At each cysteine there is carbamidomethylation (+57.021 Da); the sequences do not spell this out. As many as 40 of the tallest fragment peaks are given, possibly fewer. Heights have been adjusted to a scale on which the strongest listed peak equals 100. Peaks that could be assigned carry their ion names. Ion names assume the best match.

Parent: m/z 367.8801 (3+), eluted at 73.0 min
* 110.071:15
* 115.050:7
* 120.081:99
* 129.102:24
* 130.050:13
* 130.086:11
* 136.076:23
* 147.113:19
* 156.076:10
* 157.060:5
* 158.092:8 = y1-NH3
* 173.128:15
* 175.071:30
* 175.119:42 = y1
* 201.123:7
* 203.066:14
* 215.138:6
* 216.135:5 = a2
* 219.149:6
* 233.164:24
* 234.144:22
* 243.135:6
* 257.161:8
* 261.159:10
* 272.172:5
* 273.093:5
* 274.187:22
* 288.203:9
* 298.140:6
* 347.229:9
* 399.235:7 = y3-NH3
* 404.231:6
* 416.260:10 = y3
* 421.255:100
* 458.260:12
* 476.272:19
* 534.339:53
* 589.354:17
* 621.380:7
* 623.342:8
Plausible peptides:
1) KDLESLIQR 90%
Modifications: none
Formula: C47H84N14O16
Error: -0.5 ppm
Explained intensity: 10%
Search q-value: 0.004
Protein match: Myomegalin (Pde4dip, Q80YT7)
Protein positions: 1382-1390
Species: Mus musculus
Measured neutral mass: 1100.618 Da
Order taken from the database: K1-L6, I7-Q8

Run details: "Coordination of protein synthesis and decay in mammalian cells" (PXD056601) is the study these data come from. Sample from Mus musculus. Peptides were generated by digestion with trypsin. Precursors were fragmented using HCD; instrument: Orbitrap Exploris 480.